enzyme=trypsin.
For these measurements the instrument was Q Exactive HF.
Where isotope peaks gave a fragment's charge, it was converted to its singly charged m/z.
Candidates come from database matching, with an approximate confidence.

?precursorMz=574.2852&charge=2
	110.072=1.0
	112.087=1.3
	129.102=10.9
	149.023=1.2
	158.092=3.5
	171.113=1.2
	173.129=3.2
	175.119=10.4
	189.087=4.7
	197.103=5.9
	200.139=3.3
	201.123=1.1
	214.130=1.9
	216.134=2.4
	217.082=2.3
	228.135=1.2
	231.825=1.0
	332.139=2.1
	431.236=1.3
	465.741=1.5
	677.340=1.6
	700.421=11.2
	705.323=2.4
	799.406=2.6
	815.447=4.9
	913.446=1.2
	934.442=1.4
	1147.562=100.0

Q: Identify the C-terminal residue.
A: Arginine [R].

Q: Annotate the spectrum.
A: 175.119 (y1 +R) | 677.340 (y5) | 934.442 (y7 +EQ) | 214.130 (b2 +GR) | 799.406 (b7) | 158.092 (y1-NH3) | 332.139 (y2-NH3) | 197.103 (b2-NH3) | 1147.562 (parent) | 112.087 (imm R-NH3)

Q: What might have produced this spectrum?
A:
* GREQSLQC[+71.0371]R	90%

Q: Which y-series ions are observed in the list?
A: y1, y5 and y7.

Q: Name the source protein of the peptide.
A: Urokinase plasminogen activator surface receptor (Plaur, P35456), residues 132 to 140.